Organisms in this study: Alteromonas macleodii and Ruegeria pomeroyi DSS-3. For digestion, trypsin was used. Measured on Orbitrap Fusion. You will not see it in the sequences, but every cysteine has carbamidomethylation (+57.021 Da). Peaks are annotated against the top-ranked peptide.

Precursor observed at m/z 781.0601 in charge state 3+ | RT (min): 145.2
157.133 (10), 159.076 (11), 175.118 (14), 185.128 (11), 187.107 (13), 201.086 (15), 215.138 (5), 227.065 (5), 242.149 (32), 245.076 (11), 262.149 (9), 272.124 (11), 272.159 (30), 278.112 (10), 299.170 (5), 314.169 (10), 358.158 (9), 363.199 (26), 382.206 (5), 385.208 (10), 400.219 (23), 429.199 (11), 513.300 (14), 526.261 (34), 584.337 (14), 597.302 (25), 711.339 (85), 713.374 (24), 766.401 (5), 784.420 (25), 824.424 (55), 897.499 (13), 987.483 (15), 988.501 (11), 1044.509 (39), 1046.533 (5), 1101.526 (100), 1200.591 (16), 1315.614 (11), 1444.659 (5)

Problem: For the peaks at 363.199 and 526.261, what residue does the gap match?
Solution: The gap equals 163.062 and corresponds to tyrosine (Y), which has a residue mass of 163.063.

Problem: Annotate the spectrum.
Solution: 175.12 (y1), 262.15 (y2), 363.20 (y3), 526.26 (y4), 597.30 (y5), 711.34 (y6), 824.42 (y7), 987.48 (y8), 1044.51 (y9), 1101.53 (y10), 1200.59 (y11), 1315.61 (y12), 1444.66 (y13), 159.08 (b2), 272.16 (b3), 400.22 (b4), 513.30 (b5), 584.34 (b6), 713.37 (b7), 784.42 (b8), 897.50 (b9), 382.21 (b4-H2O), 766.40 (b8-H2O), 157.13 (int(AL-CO)), 185.13 (int(AL)), 201.09 (int(AE)), 227.07 (int(ED-H2O)), 242.15 (int(LQ)), 245.08 (int(ED)), 272.12 (int(AEA)), 278.11 (int(GGY)), 299.17 (int(INA)), 314.17 (int(IAE)), 358.16 (int(IED)), 385.21 (int(IAEA)), 429.20 (int(AIED))

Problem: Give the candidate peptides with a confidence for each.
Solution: {"SALQIAEAIEDVGGYINAYTSR": 0.99}

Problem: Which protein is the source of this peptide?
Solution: Peptidase, M16 family (SPO3070, Q5LNY3, Ruegeria pomeroyi), residues 61 to 82.

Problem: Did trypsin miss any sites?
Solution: No.

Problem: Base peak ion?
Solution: The annotation at m/z 1101.526 is y10, which stands for the last 10 residues (GGYINAYTSR), charge 1+.